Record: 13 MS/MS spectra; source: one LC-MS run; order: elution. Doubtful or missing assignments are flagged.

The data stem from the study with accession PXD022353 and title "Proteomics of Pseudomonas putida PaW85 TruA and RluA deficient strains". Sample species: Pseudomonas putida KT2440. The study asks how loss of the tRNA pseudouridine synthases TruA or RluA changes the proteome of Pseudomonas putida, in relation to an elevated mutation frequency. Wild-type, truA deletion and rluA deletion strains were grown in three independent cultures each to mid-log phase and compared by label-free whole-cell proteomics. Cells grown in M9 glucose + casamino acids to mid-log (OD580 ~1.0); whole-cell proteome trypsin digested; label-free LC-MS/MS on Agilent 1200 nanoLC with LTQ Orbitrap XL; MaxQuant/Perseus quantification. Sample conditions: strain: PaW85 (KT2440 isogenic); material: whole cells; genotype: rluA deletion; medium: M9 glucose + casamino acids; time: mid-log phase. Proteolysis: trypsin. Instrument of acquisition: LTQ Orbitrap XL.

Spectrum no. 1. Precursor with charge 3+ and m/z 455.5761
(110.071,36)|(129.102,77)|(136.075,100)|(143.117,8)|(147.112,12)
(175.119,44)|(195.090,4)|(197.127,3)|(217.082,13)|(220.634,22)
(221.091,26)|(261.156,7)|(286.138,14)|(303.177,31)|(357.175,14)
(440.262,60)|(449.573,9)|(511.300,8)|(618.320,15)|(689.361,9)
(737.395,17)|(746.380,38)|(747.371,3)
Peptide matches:
#1 KPDVQVEHAGQR at M+1 (0.65)
#2 another sequence or form (0.35)
Precursor neutral mass: 1363.706 Da (M+1 peak)
Matched peaks: 110.07 = immonium H; 175.12 = y1; 303.18 = y2; 357.18 = internal QVE; 449.57 = precursor-NH3^3+; 618.32 = y11^2+

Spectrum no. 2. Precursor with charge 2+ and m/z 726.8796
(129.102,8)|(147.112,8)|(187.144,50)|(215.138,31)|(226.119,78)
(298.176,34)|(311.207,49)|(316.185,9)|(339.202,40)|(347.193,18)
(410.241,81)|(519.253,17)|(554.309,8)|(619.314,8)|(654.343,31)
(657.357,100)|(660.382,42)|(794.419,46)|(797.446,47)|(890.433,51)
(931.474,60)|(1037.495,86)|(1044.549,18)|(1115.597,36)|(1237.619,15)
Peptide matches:
#1 TLTVFGENTEKGR at M+1 (0.90)
Modifications: none | Molecular formula: C62H102N18O22 | Precursor neutral mass: 1451.745 Da (M+1 peak) | Residues the ladder does not order: T1-L2, G6-R13
Matched peaks: 187.14 = a2; 215.14 = b2; 298.18 = b3-H2O; 316.19 = b3; 519.25 = y9^2+; 619.31 = y11^2+; 890.43 = y8; 1037.50 = y9; 1237.62 = y11

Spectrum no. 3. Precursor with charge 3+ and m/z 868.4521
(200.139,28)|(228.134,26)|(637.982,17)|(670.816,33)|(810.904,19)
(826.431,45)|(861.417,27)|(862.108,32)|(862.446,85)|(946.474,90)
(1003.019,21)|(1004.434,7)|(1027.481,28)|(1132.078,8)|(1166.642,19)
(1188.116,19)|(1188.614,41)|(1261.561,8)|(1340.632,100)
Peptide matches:
#1 QVLEQLGITPDKEVITHC[+57.0215]QTHR at M+1 (0.60)
#2 another sequence or form (0.40)
Precursor neutral mass: 2602.334 Da (M+1 peak)
Matched peaks: 200.14 = a2; 228.13 = b2; 810.90 = y13^2+; 861.42 = y14^2+; 862.11 = precursor-H2O^3+; 862.45 = precursor-NH3^3+; 946.47 = y16^2+; 1003.02 = y17^2+; 1188.12 = y20^2+; 1188.61 = y20^2+ M+1

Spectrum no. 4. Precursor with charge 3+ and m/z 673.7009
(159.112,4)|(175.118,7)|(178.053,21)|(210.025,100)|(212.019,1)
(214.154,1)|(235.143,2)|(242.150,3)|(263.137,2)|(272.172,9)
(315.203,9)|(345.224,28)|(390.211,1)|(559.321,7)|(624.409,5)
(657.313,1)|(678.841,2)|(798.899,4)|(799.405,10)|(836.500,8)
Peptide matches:
#1 QLVAAIENNQTPDPVLPAK at M+1 (0.55)
#2 another sequence or form (0.45)
Precursor neutral mass: 2018.081 Da (M+1 peak)
Matched peaks: 214.15 = a2; 242.15 = b2; 315.20 = y3; 624.41 = y6; 836.50 = y8

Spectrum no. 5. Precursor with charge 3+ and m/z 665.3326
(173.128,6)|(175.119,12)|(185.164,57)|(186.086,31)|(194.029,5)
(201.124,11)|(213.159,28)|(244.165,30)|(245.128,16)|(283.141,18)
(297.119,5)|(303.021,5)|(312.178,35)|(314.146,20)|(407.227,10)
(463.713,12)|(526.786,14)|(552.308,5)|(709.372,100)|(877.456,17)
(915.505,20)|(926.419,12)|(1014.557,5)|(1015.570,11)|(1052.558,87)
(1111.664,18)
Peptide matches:
#1 VLYGEDTYPFVPHSVNR at M+1 (0.90)
Modifications: none | Molecular formula: C92H133N23O27 | Precursor neutral mass: 1992.976 Da (M+1 peak) | Residues the ladder does not order: V1-L2, Y3-Y8, P9-V11, P12-N16
Matched peaks: 175.12 = y1; 185.16 = a2; 213.16 = b2; 245.13 = internal PF; 526.79 = y9^2+; 709.37 = y6; 1052.56 = y9

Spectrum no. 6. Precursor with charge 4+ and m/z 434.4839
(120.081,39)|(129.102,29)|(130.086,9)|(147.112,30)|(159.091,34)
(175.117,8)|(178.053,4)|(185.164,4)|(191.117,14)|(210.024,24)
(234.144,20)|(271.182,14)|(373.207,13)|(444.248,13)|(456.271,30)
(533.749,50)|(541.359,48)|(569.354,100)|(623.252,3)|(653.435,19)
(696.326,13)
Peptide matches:
#1 RLWIVPSWHDAPEK at M+1 (0.99)
Modifications: none | Molecular formula: C82H120N22O20 | Precursor neutral mass: 1733.906 Da (M+1 peak) | Residues the ladder does not order: R1-W3, P6-W8, H9-D10, P12-E13
Matched peaks: 129.10 = y1-H2O; 130.09 = y1-NH3; 147.11 = y1; 159.09 = immonium W; 373.21 = y3; 444.25 = y4; 456.27 = b3; 533.75 = y9^2+; 541.36 = a4; 569.35 = b4; 623.25 = internal PSWHD; 696.33 = y6

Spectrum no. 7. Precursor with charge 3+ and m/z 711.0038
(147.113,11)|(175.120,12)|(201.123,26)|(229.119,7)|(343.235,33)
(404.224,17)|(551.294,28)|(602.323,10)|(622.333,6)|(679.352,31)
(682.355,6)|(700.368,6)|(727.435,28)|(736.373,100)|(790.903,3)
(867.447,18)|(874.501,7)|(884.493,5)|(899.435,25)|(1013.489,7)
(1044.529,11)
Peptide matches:
#1 TTLGPMVSSDGANYGGAFSAAR at M+1 (0.90)
Modifications: none | Molecular formula: C90H140N26O32S | Precursor neutral mass: 2129.990 Da (M+1 peak) | Residues the ladder does not order: T1-V7, S8-A12, S19-A21
Matched peaks: 175.12 = y1; 404.22 = y4; 551.29 = y5; 622.33 = y6; 679.35 = y7; 682.36 = b7-H2O; 700.37 = b7; 736.37 = y8; 899.44 = y9; 1013.49 = y10

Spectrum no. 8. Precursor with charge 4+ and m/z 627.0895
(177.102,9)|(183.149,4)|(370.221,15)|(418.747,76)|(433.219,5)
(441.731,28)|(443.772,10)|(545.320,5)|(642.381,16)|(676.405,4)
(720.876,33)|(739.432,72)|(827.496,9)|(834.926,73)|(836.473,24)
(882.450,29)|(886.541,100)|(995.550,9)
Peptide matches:
#1 AGIFRPGKPALC[+57.0215]GDLDPPGPLLDK at M+1 (0.90)
Modifications: carbamidomethylation on C12 | Molecular formula: C113H182N30O32S | Precursor neutral mass: 2504.329 Da (M+1 peak) | Residues the ladder does not order: A1-R5, G7-K8, P9-D14, L15-D16, P18-K24
Matched peaks: 370.22 = y7^2+; 418.75 = y8^2+; 545.32 = b5; 642.38 = b6; 720.88 = b14^2+; 739.43 = y7; 827.50 = b8; 834.93 = b16^2+; 836.47 = y8

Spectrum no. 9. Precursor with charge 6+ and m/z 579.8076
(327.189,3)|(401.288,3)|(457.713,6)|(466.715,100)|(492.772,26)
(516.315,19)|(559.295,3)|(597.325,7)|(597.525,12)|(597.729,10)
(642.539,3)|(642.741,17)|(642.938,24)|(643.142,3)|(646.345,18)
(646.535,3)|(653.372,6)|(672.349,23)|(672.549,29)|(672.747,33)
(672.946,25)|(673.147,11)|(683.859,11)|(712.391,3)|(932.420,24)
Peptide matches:
#1 IMEDHKINALVVVDREDRPTGALNMHDLLR at M+3 (0.55)
#2 another sequence or form (0.45)
Precursor neutral mass: 3472.802 Da (M+3 peak)
Matched peaks: 327.19 = y5^2+; 401.29 = y3; 516.32 = y4; 653.37 = y5

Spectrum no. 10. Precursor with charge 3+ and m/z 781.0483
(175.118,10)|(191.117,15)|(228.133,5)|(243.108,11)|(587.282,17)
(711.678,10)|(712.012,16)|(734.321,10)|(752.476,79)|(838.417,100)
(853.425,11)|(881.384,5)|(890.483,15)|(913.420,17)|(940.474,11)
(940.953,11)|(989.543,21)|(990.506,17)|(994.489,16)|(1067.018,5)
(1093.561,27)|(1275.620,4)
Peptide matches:
#1 AFNQGFPGFVADVHGLQHEGGR at M+1 (0.90)
Modifications: none | Molecular formula: C105H150N32O30 | Precursor neutral mass: 2340.123 Da (M+1 peak) | Residues the ladder does not order: A1-Q4, G5-F6, P7-V10, A11-V13, G15-G21
Matched peaks: 175.12 = y1; 191.12 = a2; 587.28 = internal PGFVAD; 838.42 = y16^2+; 853.43 = y8; 940.47 = y18^2+; 990.51 = y9; 1275.62 = y12

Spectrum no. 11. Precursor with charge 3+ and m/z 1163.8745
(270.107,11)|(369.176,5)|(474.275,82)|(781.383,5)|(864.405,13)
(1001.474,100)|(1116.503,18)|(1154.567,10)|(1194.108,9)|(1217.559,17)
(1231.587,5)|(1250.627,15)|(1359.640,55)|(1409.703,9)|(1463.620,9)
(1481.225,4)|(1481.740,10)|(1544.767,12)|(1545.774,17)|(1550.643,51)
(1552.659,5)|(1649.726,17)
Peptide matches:
#1 VIN[+0.9840]DVSEMDKVQPGDVLVSDMTDPDWEPVMK (0.70)
#2 VINDVSEMDKVQ[+0.9840]PGDVLVSDMTDPDWEPVMK (0.05)
#3 another sequence or form (0.25)
Positional isomers that this scan does not fully resolve.
Precursor neutral mass: 3488.602 Da
Matched peaks (top candidate): 270.11 = internal PGD; 369.18 = internal PGDV; 474.28 = y4; 864.41 = b16^2+; 1001.47 = y8; 1116.50 = y9; 1217.56 = y10; 1231.59 = b11; 1359.64 = b12; 1463.62 = y12; 1550.64 = y13; 1649.73 = y14

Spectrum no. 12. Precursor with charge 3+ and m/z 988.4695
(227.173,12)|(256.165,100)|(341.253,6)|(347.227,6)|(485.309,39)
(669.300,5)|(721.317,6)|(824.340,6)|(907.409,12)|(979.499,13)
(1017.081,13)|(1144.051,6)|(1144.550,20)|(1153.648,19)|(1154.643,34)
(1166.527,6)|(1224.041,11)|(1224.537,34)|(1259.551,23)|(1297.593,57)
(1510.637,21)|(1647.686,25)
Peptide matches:
#1 ALAIFDLDETLIHGDC[+57.0215]ASLWSEQMAR at M+1 (0.90)
Modifications: carbamidomethylation on C16 | Molecular formula: C129H200N34O42S2 | Precursor neutral mass: 2962.387 Da (M+1 peak) | Residues the ladder does not order: A1-A3, L7-I12, G14-L19, S21-R26
Matched peaks: 227.17 = internal LI; 256.17 = b3; 721.32 = y6; 824.34 = y14^2+; 907.41 = y7; 1166.53 = y20^2+; 1224.04 = y21^2+; 1224.54 = y21^2+ M+1; 1297.59 = y22^2+; 1510.64 = y13; 1647.69 = y14

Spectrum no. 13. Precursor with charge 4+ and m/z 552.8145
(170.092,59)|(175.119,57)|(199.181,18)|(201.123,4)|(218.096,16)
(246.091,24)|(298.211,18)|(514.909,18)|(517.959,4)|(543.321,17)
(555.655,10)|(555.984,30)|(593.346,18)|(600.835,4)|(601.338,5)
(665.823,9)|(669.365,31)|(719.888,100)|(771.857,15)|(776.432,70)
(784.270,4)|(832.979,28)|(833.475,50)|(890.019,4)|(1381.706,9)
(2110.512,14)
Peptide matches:
#1 NMALILITHDLAVVAETARR at M+1 (0.90)
Modifications: none | Molecular formula: C96H167N29O28S | Precursor neutral mass: 2207.229 Da (M+1 peak) | Residues the ladder does not order: N1-M2, A3-L4, L11-R19
Matched peaks: 175.12 = y1; 218.10 = a2; 246.09 = b2; 298.21 = internal ALI; 517.96 = y14^3+; 543.32 = y10^2+; 555.66 = y15^3+; 555.98 = y15^3+ M+1; 593.35 = y16^3+; 600.84 = y11^2+; 601.34 = y11^2+ M+1; 669.37 = y12^2+; 719.89 = y13^2+; 776.43 = y14^2+; 832.98 = y15^2+; 833.48 = y15^2+ M+1